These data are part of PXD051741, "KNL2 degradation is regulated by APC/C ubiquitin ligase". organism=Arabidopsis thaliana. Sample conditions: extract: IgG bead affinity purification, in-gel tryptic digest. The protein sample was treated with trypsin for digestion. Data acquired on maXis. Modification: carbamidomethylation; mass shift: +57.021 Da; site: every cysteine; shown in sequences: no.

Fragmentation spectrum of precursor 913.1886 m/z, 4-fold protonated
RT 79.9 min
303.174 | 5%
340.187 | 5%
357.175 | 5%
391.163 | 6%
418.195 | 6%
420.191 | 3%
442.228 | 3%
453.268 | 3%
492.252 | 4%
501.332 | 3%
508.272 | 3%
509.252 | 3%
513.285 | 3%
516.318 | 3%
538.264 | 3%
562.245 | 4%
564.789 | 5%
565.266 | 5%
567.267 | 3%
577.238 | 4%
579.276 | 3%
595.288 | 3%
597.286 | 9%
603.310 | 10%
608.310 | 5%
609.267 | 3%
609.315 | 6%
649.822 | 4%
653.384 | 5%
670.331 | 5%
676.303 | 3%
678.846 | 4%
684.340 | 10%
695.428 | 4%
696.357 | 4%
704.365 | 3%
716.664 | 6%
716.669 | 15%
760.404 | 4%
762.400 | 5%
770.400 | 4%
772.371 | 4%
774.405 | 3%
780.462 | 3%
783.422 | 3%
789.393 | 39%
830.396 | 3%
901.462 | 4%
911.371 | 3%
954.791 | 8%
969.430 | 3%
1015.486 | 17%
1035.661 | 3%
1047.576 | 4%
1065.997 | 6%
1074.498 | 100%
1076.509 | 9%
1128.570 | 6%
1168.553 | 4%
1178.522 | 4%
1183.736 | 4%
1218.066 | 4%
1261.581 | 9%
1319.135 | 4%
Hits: {"LVDQFWPEISTSVPIIESLYEDEEFDQHQR": 0.90}
Mods: none
Formula: C165H241N39O55
Precursor error: -0.2 ppm
Intensity explained: 55%
Bonds covered: 9 of 29
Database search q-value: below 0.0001
Measured neutral mass: 3648.725 Da
Order taken from the database: L1-F5, P7-E8, T11-V13, P14-I15, I16-E24, F25-H28, Q29-R30
Ion assignments: y2+ = 303.174 | internal PEI = 340.187 | internal DQF = 391.163 | internal PIIE = 453.268 | internal DQFW = 577.238 | b5+ = 603.310 | internal PIIESL = 653.384 | y17+++ = 716.669 | b6-NH3+ = 772.371 | b6+ = 789.393 | y6+ = 830.396 | y15++ = 969.430 | b8+ = 1015.486 | y17-NH3++ = 1065.997 | y17++ = 1074.498 | b9+ = 1128.570 | y20++ = 1218.066 | y21++ = 1261.581